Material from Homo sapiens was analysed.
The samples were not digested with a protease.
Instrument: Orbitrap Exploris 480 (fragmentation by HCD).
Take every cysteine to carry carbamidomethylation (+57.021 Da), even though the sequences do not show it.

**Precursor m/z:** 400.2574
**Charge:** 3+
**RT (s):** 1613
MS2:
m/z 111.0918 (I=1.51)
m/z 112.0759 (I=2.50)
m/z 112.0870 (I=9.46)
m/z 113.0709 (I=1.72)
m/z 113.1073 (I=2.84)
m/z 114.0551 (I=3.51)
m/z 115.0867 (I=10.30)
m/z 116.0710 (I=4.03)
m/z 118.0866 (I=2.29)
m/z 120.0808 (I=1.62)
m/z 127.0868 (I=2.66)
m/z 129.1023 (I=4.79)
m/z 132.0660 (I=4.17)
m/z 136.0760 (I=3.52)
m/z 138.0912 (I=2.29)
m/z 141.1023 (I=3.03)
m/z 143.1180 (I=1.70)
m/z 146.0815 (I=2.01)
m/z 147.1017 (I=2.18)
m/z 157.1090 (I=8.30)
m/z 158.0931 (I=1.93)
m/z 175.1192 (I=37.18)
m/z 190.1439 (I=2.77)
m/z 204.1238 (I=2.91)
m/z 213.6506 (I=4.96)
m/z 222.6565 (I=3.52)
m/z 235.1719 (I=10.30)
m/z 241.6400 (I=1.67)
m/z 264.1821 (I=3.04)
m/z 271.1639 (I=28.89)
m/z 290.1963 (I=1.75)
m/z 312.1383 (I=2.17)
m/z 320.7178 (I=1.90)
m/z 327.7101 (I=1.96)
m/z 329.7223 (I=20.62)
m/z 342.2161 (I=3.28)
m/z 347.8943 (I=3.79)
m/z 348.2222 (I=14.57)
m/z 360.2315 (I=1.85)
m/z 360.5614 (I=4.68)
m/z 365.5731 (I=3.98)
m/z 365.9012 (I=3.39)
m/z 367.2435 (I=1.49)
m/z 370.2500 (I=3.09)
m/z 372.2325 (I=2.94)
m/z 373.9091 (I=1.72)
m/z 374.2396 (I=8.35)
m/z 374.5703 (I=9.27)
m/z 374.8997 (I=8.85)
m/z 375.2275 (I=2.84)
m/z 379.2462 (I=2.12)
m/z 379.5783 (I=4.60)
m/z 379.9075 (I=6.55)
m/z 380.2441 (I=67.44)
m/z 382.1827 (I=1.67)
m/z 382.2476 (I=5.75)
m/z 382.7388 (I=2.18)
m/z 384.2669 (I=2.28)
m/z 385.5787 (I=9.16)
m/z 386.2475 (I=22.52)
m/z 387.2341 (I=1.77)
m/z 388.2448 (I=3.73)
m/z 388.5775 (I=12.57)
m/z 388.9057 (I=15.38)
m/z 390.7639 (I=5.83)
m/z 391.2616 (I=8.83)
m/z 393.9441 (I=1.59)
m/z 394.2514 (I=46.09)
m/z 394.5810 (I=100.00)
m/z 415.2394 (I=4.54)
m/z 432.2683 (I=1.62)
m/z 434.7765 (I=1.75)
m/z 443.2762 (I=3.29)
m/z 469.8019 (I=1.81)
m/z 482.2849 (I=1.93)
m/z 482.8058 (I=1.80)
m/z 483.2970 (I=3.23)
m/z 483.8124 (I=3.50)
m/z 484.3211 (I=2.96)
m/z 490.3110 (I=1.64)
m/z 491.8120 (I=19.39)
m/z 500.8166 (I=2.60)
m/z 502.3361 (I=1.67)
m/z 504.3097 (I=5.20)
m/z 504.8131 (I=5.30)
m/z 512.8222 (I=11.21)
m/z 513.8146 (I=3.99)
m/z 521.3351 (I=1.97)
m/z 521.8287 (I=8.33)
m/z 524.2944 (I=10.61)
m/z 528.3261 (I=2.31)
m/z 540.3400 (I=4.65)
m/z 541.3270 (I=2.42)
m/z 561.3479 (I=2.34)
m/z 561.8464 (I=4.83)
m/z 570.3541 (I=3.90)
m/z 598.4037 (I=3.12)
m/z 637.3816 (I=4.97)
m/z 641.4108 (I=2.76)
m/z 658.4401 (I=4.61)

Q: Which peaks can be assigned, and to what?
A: 175.1192 is y1; 432.2683 is y3; 658.4401 is y5; 329.7223 is y5++; 387.2341 is y6++; 521.8287 is y8++; 348.2222 is y8+++; 213.6506 is b3++; 541.3270 is b4; 271.1639 is b4++; 327.7101 is b5++; 434.7765 is b7++; 512.8222 is b8++; 157.1090 is y1-H2O; 158.0931 is y1-NH3; 415.2394 is y3-NH3; 528.3261 is y4-NH3; 641.4108 is y5-NH3; 320.7178 is y5-H2O++; 127.0868 is b2-NH3++; 524.2944 is b4-NH3; 637.3816 is b5-NH3; 504.3097 is b8-NH3++; 394.2514 is prec-H2O+++; 394.5810 is prec-NH3+++; 112.0870 is imm. R-NH3; 504.8131 is b8-NH3++ isotope

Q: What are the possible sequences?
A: RLRDLLTRR
Assignment confidence: 0.99